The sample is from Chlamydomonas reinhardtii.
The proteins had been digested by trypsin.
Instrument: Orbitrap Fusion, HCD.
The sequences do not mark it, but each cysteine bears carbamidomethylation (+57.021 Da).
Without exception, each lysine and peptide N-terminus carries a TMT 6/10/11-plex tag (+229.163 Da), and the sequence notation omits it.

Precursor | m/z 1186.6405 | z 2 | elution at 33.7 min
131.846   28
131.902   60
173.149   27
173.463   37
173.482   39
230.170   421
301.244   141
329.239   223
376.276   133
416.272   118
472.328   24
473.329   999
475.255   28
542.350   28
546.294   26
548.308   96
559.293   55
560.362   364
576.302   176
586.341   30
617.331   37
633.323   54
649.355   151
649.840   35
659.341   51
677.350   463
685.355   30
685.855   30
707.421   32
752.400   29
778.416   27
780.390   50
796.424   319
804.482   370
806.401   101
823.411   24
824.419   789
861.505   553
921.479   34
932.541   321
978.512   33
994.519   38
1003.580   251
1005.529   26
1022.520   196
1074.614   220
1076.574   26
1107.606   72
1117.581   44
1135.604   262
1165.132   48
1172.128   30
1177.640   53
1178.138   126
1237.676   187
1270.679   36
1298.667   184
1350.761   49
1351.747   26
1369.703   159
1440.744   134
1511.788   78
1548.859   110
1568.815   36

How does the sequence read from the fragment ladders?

The neutral mass is 2371.266 Da for the 2+ precursor at m/z 1186.6405.

y ions in order from the C-terminus, measured from water plus a proton (19.018):
y1 376.276: +357.258 = K(+229.16)
y2 473.329: +97.053 = P
y3 560.362: +87.033 = S
y5 804.482: +244.120 = tentatively F + P, or L/I + M, order unknown
y6 861.505: +57.023 = G
y7 932.541: +71.036 = A
y8 1003.580: +71.039 = A
y9 1074.614: +71.034 = A
y10 1237.676: +163.062 = Y
y11 1350.761: +113.085 = L/I
y13 1548.859: +198.098 = tentatively P + T, order unknown
Last y -> MH+ (whole peptide): 823.41 = residues not identified by this step

Series: b; read from: N-terminus; start: a proton (1.007):
b1 329.239: +328.232 = V with the terminal +229.16
b2 416.272: +87.033 = S
b3 576.302: +160.030 = C(+57.02)
b4 677.350: +101.048 = T
b5 824.419: +147.069 = F
b6 921.479: +97.060 = P
b7 1022.520: +101.041 = T
b8 1135.604: +113.084 = L/I
b9 1298.667: +163.063 = Y
b10 1369.703: +71.036 = A
b11 1440.744: +71.041 = A
b12 1511.788: +71.044 = A

Result: VSCTFPTLYAAAG(244.120 Da)SPK, incomplete where a mass is shown. L = Leu or Ile.

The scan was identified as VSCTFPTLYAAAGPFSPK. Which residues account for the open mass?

PF weighs 244.121, for the gap of 244.120.
The whole peptide comes to 2371.265 Da, against 2371.266 measured.

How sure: 99%
Peak identities: 230.17 cleaved tag, 301.24 a1, 329.24 b1, 376.28 y1, 416.27 b2, 473.33 y2, 475.26 int PTLY, 542.35 y3-H2O, 546.29 int PTLYA, 548.31 a3, 560.36 y3, 576.30 b3, 617.33 int PTLYAA, 649.36 a4, 659.34 b4-H2O, 677.35 b4, 796.42 a5, 804.48 y5, 806.40 b5-H2O, 824.42 b5, 861.51 y6, 921.48 b6, 932.54 y7, 994.52 a7, 1003.58 y8, 1022.52 b7, 1074.61 y9, 1107.61 a8, 1135.60 b8, 1177.64 prec-H2O++, 1178.14 prec-NH3++, 1237.68 y10, 1270.68 a9, 1298.67 b9, 1350.76 y11, 1369.70 b10, 1440.74 b11, 1511.79 b12, 1548.86 y13